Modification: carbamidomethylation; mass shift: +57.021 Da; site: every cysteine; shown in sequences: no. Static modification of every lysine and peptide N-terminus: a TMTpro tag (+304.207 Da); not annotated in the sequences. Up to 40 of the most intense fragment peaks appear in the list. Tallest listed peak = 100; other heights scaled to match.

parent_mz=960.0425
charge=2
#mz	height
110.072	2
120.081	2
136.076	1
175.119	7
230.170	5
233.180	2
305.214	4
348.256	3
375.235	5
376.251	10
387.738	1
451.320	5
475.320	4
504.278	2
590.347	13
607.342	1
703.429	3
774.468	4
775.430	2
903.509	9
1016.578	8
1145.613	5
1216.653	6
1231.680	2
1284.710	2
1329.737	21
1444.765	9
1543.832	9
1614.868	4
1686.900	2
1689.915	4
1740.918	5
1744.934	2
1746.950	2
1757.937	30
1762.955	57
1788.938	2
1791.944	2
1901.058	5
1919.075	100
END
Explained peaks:
175.119,y1 +R
375.235,y3 +SI
504.278,y4 +E
775.430,y7 +SAI
1145.613,y10 +ELQ
1216.653,y11 +A
1329.737,y12 +L
1444.765,y13 +D
1543.832,y14 +V
376.251,b1 +A
475.320,b2 +V
590.347,b3 +D
703.429,b4 +L
774.468,b5 +A
903.509,b6 +E
1231.680,b9 +LQS
1284.710,b10-18
1614.868,b13-17
348.256,a1
1919.075,p
305.214,cleaved tag
Peptide: AVDLAELQSAIESIR, 99%
Modified residues: only the fixed ones; Formula: C77[13C]7H144N20[15N]2O28; Precursor error: +0.4 ppm; Matched intensity: 62%; Cleavages seen: 11 of 14; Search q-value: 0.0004; From protein: Oxysterol-binding protein (OSBPL8, A0A9F5J2T1); Observed mass: 1918.070 Da; Order taken from the database: L7-Q8, A10-I11, S13-I14

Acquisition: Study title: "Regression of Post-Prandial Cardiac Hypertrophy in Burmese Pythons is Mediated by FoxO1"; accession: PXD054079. The biological material was derived from Python bivittatus. Experimental condition: material: heart ventricle tissue; mixed: pooled feeding timepoints (TMT multiplex). Digestion enzyme: trypsin. Mass spectrometer: Q Exactive HF-X. Note that fragments of known charge are reported as if singly charged.